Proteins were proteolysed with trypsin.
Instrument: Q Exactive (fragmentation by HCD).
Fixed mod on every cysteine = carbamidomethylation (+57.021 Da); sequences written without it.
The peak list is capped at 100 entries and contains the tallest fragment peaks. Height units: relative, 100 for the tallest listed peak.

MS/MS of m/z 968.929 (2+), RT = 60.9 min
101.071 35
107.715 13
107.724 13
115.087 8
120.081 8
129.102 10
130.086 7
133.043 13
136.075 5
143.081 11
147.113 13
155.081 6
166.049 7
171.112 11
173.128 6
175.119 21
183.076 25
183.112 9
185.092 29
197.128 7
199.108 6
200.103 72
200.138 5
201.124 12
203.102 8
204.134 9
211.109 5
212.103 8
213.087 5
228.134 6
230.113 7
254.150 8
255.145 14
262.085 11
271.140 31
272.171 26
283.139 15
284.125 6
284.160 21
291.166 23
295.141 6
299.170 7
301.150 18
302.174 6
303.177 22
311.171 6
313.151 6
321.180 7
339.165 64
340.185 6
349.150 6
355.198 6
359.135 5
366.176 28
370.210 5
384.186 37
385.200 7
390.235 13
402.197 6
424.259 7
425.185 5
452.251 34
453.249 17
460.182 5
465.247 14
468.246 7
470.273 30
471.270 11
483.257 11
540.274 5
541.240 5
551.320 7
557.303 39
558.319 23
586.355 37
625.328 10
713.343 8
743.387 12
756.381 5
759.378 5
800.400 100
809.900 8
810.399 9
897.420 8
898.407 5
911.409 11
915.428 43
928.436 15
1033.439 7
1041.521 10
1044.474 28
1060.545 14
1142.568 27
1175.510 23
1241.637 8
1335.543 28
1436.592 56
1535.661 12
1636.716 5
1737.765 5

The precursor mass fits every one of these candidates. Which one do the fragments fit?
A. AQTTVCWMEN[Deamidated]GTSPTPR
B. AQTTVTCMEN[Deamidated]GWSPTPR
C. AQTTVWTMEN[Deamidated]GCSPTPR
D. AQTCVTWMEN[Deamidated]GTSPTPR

B (AQTTVTCMEN[Deamidated]GWSPTPR). Matches among the b and y ions: 11 for A, 17 for B, 11 for C and 8 for D.

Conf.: almost certain, 99%
Peak labels: y7 (800.400); b2 (200.103); y12 (1436.592); y8 (915.428); y5 (557.303); b4-H2O (384.186); imm. Q (101.071); y4 (470.273); int. SP (185.092); y9 (1044.474); y11 (1335.543); y2 (272.171); b2-NH3 (183.076); y10 (1175.510); y1 (175.119); b3 (301.150); y4-NH3 (453.249); b3-H2O (283.139); y2-NH3 (255.145); imm. C(cam) (133.043); int. TV (201.124); y13 (1535.661); y6 (743.387); int. TC (262.085); int. PT-CO (171.112); b5-H2O (483.257); int. TV-H2O (183.112); int. QT-H2O (212.103); y8-H2O (897.420); int. TT (203.102); int. QT (230.113); int. PT (199.108); b3-NH3 (284.125); int. TV-CO (173.128); b4 (402.197); y14 (1636.716); y5-NH3 (540.274); y8-NH3 (898.407); y15 (1737.765); int. N[Deamidated]GW (359.135)